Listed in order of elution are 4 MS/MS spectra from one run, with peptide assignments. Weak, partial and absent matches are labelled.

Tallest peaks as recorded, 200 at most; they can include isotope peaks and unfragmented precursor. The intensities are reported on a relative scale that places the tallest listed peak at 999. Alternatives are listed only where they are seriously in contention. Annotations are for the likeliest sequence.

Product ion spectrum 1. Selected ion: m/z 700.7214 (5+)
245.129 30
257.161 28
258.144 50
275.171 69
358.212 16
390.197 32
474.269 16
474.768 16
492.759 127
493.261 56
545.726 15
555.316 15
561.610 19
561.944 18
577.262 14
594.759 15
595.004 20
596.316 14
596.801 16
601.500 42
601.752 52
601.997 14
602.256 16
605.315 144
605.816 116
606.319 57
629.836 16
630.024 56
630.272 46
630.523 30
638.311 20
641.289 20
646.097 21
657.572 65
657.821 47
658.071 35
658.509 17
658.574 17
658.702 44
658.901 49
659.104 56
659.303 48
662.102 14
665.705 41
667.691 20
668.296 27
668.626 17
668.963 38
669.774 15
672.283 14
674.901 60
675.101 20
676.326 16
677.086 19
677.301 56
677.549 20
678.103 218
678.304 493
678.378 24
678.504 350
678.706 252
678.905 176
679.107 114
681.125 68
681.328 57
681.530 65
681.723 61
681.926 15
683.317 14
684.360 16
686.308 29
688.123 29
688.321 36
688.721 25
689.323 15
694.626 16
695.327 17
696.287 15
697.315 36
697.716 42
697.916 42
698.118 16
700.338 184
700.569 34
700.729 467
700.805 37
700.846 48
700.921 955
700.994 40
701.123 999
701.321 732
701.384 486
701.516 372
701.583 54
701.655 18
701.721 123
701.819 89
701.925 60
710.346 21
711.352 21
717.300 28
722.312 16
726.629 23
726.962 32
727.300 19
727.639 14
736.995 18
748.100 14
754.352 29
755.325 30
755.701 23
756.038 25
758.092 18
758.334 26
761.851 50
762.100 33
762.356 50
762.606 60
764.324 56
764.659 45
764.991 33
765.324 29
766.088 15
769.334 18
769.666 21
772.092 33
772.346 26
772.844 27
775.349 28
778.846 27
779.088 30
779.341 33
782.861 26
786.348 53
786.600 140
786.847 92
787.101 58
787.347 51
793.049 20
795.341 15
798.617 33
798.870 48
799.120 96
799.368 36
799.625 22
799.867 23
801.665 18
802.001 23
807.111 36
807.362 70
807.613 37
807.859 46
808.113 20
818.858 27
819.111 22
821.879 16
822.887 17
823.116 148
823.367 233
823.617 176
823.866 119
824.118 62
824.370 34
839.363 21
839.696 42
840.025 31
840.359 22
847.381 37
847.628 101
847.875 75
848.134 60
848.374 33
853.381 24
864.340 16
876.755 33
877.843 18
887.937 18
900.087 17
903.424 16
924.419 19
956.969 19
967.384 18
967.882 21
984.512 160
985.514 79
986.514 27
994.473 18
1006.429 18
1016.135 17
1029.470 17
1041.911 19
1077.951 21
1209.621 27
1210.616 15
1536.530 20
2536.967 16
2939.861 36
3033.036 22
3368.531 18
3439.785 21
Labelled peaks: 275.171: y2 +QK; 390.197: y3 +D; 984.512: y8; 492.759: y8 2+; 1209.621: y10 +PQ; 605.315: y10 2+; 678.103: y28 5+; 358.212: b3 +LPF; 764.324: b19 3+; 839.363: b21 3+ +PQ; 257.161: y2-H2O; 258.144: y2-NH3; 596.801: y10-NH3 2+; 775.349: b8-H2O; 681.125: prec-H3PO4 5+; 697.315: prec-NH3 5+; 493.261: y8 2+ 13C; 605.816: y10 2+ 13C; 606.319: y10 2+ 13C2; 678.304: y28 5+ 13C; 678.504: y28 5+ 13C2; 678.706: y28 5+ 13C3; 681.328: prec-H3PO4 5+ 13C; 681.530: prec-H3PO4 5+ 13C2; 764.659: b19 3+ 13C; 764.991: b19 3+ 13C2; 765.324: b19 3+ 13C3; 839.696: b21 3+ 13C; 840.025: b21 3+ 13C2; 840.359: b21 3+ 13C3; 985.514: y8 13C; 986.514: y8 13C2; 1210.616: y10 13C
Possible peptides:
1. LPFGGSM[+15.9949]SPHQPQQHQY[+79.9663]HHPQPQQQIDQK (low)
2. LPFGGSM[+15.9949]S[+79.9663]PHQPQQHQYHHPQPQQQIDQK (very low)

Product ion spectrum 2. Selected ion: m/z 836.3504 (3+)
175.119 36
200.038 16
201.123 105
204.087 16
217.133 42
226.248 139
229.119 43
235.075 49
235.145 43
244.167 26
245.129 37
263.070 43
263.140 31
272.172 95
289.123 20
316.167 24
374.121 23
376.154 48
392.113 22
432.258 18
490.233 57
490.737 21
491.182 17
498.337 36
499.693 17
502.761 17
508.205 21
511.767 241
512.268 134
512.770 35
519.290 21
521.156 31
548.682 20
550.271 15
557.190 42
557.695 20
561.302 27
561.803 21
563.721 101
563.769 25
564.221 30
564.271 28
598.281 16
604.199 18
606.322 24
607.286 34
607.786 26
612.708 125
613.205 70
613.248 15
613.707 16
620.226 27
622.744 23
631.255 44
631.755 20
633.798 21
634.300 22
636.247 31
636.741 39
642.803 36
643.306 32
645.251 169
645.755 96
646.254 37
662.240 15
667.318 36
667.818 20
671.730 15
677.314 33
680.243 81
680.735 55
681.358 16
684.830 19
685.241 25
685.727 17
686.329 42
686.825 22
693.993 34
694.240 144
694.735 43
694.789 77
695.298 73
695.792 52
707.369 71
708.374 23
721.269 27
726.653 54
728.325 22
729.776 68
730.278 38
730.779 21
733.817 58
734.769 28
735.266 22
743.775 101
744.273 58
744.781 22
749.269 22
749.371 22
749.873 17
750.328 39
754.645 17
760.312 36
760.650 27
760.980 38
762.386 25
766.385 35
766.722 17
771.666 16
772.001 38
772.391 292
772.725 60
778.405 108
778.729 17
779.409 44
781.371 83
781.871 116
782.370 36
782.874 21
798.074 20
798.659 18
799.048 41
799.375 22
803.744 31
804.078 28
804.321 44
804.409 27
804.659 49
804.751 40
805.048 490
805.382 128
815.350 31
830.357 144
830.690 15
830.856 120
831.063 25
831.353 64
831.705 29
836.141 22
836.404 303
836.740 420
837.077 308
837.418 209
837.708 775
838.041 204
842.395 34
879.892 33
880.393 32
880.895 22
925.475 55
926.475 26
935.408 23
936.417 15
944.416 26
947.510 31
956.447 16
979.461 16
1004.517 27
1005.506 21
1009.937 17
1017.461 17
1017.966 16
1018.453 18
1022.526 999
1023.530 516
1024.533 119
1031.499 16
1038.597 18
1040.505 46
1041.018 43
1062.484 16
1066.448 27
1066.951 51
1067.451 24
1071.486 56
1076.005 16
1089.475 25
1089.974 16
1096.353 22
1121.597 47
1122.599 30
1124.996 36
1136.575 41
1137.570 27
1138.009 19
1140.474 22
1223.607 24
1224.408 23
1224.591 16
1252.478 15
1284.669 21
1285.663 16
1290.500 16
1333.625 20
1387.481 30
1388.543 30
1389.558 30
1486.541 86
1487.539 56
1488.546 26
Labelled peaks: 681.358: y6; 830.357: y14 2+; 879.892: y15 2+ +V; 944.416: y16 2+ +E; 1066.448: y18 2+ +DE; 760.312: y19 3+ +M[+15.9949]; 229.119: b2 +DI; 376.154: b3 +M[+15.9949]; 491.182: b4 +D; 620.226: b5 +E; 749.269: b6 +E; 781.371: y14-H3PO4 2+; 935.408: y16-H2O 2+; 1017.461: y18-H3PO4 2+; 201.123: a2; 721.269: a6; 760.650: y19 3+ 13C; 760.980: y19 3+ 13C2; 781.871: y14-H3PO4 2+ 13C; 782.370: y14-H3PO4 2+ 13C2; 782.874: y14-H3PO4 2+ 13C3; 830.856: y14 2+ 13C; 831.353: y14 2+ 13C2; 880.393: y15 2+ 13C; 880.895: y15 2+ 13C2; 1017.966: y18-H3PO4 2+ 13C; 1066.951: y18 2+ 13C; 1067.451: y18 2+ 13C2
Possible peptides:
1. DIM[+15.9949]DEEVPSM[+15.9949]LES[+79.9663]THNGTYVK (low)
2. DIM[+15.9949]DEEVPSM[+15.9949]LESTHNGT[+79.9663]YVK (very low)
3. DIM[+15.9949]DEEVPSM[+15.9949]LEST[+79.9663]HNGTYVK (very low)
4. DIM[+15.9949]DEEVPS[+79.9663]M[+15.9949]LESTHNGTYVK (very low)

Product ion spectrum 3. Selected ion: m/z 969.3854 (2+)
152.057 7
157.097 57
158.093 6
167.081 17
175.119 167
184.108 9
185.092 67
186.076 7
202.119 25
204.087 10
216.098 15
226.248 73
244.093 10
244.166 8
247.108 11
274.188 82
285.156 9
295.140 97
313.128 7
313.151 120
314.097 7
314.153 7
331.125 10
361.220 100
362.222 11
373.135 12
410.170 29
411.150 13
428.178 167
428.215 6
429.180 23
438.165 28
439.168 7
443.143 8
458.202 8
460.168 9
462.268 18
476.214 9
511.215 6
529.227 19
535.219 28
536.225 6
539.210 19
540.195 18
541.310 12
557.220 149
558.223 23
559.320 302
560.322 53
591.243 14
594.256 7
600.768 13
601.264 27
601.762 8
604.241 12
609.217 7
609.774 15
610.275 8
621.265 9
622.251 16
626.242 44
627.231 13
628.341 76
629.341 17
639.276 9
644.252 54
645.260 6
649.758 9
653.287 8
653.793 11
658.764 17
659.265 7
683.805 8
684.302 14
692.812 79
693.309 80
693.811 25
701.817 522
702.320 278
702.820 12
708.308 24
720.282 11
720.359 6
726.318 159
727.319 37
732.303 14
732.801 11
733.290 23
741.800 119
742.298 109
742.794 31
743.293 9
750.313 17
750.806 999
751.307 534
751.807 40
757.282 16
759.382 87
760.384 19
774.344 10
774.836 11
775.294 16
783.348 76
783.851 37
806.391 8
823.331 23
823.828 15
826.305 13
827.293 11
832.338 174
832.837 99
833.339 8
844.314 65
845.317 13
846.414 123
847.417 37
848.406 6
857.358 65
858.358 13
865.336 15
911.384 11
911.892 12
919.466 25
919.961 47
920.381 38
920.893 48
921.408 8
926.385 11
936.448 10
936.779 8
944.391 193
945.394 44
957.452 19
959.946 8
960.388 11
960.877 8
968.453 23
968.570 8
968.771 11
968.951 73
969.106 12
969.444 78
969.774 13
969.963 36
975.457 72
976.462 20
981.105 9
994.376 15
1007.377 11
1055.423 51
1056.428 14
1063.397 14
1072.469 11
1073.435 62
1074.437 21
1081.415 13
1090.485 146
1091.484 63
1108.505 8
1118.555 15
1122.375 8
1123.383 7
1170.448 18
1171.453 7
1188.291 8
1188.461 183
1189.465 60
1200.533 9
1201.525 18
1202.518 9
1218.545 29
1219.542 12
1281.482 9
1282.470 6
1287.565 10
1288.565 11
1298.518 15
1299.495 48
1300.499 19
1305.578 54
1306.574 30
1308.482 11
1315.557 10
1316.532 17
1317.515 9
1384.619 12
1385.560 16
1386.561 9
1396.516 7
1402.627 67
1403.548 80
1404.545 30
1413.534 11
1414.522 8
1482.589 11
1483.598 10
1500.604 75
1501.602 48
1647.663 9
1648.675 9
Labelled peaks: 175.119: y1 +R; 274.188: y2 +V; 361.220: y3 +S; 462.268: y4 +T; 559.320: y5 +P; 726.318: y6 +S[+79.9663]; 857.358: y7 +M; 944.391: y8 +S; 1073.435: y9 +E; 1188.461: y10 +D; 658.764: y11 2+ +Q; 1403.548: y12 +S; 1500.604: y13 +P; 750.806: y13 2+; 832.338: y14 2+ +Y; 438.165: b3 +[-17.0265]-QYY; 535.219: b4 +P; 622.251: b5 +S; 750.313: b6 +Q; 865.336: b7 +D; 994.376: b8 +E; 1081.415: b9 +S; 158.093: y1-NH3; 541.310: y5-H2O; 628.341: y6-H3PO4; 708.308: y6-H2O; 759.382: y7-H3PO4; 846.414: y8-H3PO4; 926.385: y8-H2O; 975.457: y9-H3PO4; 1055.423: y9-H2O; 1090.485: y10-H3PO4; 1170.448: y10-H2O; 1218.545: y11-H3PO4; 1298.518: y11-H2O; 1299.495: y11-NH3; 609.774: y11-H3PO4 2+; 649.758: y11-H2O 2+; 1305.578: y12-H3PO4; 653.287: y12-H3PO4 2+; 1402.627: y13-H3PO4; 1482.589: y13-H2O; 701.817: y13-H3PO4 2+; 741.800: y13-H2O 2+; 783.348: y14-H3PO4 2+; 823.331: y14-H2O 2+; 604.241: b5-H2O; 732.303: b6-H2O; 733.290: b6-NH3; 1063.397: b9-H2O; 1281.482: b11-H3PO4; 247.108: a2; 410.170: a3; 594.256: a5; 960.388: prec-H2O 2+; 960.877: prec-NH3 2+; 157.097: PS-CO internal; 167.081: PS-H2O internal; 185.092: PS internal; 216.098: SQ internal; 244.093: QD internal; 295.140: PSQ-H2O internal; 313.151: PSQ internal; 331.125: SQD internal; 373.135: QDE internal; 428.178: PSQD internal; 460.168: SQDE internal; 476.214: YPSQ internal; 511.215: YYPS internal; 557.220: PSQDE internal; 644.252: PSQDES internal; 314.153: PSQ internal 13C; 362.222: y3 13C; 429.180: PSQD internal 13C; 439.168: b3 13C; 536.225: b4 13C; 558.223: PSQDE internal 13C; 560.322: y5 13C; 610.275: y11-H3PO4 2+ 13C; 629.341: y6-H3PO4 13C; 645.260: PSQDES internal 13C; 653.793: y12-H3PO4 2+ 13C; 659.265: y11 2+ 13C; 702.320: y13-H3PO4 2+ 13C; 702.820: y13-H3PO4 2+ 13C2; 727.319: y6 13C; 742.298: y13-H2O 2+ 13C; 742.794: y13-H2O 2+ 13C2; 743.293: y13-H2O 2+ 13C3; 751.307: y13 2+ 13C; 751.807: y13 2+ 13C2; 760.384: y7-H3PO4 13C; 783.851: y14-H3PO4 2+ 13C; 823.828: y14-H2O 2+ 13C; 832.837: y14 2+ 13C; 833.339: y14 2+ 13C2; 847.417: y8-H3PO4 13C; 858.358: y7 13C; 945.394: y8 13C; 976.462: y9-H3PO4 13C; 1056.428: y9-H2O 13C; 1074.437: y9 13C; 1091.484: y10-H3PO4 13C; 1171.453: y10-H2O 13C; 1189.465: y10 13C; 1219.542: y11-H3PO4 13C; 1300.499: y11-NH3 13C; 1306.574: y12-H3PO4 13C; 1404.545: y12 13C; 1483.598: y13-H2O 13C; 1501.602: y13 13C
Possible peptides:
1. [-17.0265]-QYYPSQDESMS[+79.9663]PTSVR (high)

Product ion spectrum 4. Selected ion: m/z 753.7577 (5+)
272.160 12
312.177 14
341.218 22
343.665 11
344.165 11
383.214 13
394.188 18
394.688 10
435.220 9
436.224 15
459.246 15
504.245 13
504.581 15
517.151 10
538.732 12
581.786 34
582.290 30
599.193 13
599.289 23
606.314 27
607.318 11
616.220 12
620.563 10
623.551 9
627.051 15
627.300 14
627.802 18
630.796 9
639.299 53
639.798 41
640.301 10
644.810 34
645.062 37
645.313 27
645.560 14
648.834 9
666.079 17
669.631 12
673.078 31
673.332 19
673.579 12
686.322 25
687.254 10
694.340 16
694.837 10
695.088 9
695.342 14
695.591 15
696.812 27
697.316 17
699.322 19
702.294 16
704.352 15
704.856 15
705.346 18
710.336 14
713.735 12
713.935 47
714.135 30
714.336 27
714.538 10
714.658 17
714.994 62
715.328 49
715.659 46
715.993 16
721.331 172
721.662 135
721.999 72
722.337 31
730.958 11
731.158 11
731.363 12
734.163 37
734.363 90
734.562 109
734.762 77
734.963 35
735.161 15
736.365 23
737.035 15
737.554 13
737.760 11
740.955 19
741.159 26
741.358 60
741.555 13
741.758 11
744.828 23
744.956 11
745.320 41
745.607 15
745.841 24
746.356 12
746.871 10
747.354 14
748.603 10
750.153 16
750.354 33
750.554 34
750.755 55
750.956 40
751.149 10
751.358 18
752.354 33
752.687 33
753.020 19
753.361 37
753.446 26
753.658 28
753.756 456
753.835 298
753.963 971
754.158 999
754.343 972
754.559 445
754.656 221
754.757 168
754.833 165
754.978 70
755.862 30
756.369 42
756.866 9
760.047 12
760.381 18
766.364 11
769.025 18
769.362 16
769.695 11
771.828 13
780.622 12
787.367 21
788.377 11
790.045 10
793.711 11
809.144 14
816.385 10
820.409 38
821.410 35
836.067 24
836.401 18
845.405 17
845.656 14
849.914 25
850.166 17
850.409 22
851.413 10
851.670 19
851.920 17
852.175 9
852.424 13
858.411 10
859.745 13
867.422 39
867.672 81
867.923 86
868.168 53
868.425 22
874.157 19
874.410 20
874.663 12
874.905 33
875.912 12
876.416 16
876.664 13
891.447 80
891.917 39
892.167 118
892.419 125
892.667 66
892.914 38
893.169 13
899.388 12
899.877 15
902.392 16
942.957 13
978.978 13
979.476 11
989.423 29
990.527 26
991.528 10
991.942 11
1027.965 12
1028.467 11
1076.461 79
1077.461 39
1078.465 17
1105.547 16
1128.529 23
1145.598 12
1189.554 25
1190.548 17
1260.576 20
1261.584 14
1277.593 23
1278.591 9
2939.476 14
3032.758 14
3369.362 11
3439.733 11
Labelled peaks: 383.214: y3 +HAR; 599.289: y5 +SE; 686.322: y6 +S; 343.665: y6 2+; 787.367: y7 +T; 394.188: y7 2+; 902.392: y8 +D; 989.423: y9 +S; 1076.461: y10 +S; 538.732: y10 2+; 1189.554: y11 +I; 1260.576: y12 +A; 630.796: y12 2+; 699.322: y13 2+ +H; 755.862: y14 2+ +I; 504.245: y14 3+; 790.045: b21 3+; 747.354: y14-NH3 2+; 734.163: prec-H3PO4 5+; 740.955: prec-CH4SO 5+; 750.153: prec-H2O 5+; 750.354: prec-NH3 5+; 753.756: prec 5+; 394.688: y7 2+ 13C; 504.581: y14 3+ 13C; 734.363: prec-H3PO4 5+ 13C; 734.562: prec-H3PO4 5+ 13C2; 734.762: prec-H3PO4 5+ 13C3; 741.159: prec-CH4SO 5+ 13C; 741.358: prec-CH4SO 5+ 13C2; 741.555: prec-CH4SO 5+ 13C3; 750.554: prec-NH3 5+ 13C; 750.755: prec-NH3 5+ 13C2; 750.956: prec-NH3 5+ 13C3; 753.963: prec 5+ 13C; 754.158: prec 5+ 13C2; 756.369: y14 2+ 13C; 756.866: y14 2+ 13C2; 788.377: y7 13C; 1077.461: y10 13C; 1078.465: y10 13C2; 1190.548: y11 13C; 1261.584: y12 13C
Possible peptides:
1. S[+79.9663]IADM[+15.9949]IQRPHSAGNRPIAQDIHAISSDTSSEHAR (medium)
2. SIADM[+15.9949]IQRPHS[+79.9663]AGNRPIAQDIHAISSDTSSEHAR (very low)

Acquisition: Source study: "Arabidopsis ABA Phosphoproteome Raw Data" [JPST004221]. In terms of species, the sample is from Arabidopsis thaliana. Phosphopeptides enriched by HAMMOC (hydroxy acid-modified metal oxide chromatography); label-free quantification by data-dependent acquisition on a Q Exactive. Experimental condition: strain: Col-0; genotype: wild type; material: root; treatment: abscisic acid (ABA); dose: 50 µM; time: 0 min; extract: phosphopeptide enrichment (HAMMOC). Cleavage enzyme: trypsin. Peptides were fragmented with HCD and the spectra were recorded on Q Exactive.